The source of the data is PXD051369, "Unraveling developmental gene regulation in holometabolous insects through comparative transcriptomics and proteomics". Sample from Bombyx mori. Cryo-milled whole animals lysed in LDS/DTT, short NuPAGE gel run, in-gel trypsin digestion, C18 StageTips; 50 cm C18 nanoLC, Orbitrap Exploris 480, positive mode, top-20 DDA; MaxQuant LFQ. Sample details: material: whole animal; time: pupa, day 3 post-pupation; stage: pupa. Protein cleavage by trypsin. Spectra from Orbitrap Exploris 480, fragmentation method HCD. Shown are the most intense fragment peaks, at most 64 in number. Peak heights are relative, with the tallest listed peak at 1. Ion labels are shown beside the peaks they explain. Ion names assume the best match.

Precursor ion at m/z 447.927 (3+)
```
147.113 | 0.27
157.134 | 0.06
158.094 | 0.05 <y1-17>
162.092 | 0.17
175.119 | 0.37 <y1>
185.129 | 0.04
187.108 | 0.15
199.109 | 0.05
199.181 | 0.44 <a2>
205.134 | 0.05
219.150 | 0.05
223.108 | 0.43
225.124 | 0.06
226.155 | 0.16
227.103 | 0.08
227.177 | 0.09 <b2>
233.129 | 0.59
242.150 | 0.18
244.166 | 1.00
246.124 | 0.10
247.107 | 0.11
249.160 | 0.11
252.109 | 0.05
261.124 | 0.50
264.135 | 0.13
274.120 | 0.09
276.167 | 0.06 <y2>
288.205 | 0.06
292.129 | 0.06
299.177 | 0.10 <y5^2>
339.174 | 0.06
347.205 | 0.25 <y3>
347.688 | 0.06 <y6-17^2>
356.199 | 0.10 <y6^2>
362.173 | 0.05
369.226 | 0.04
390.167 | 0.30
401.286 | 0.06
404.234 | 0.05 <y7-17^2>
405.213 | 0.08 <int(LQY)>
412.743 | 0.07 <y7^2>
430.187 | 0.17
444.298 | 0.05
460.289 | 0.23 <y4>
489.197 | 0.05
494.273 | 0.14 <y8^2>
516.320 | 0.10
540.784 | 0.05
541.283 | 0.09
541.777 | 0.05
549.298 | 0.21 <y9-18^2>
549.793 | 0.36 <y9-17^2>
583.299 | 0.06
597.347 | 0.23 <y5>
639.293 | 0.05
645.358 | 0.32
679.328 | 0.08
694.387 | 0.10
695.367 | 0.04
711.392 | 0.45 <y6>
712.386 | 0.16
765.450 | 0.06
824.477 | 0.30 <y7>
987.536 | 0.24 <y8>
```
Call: ILQYINHLATR [99%]
Share of listed intensity explained: 37%
Precursor neutral mass: 1340.759 Da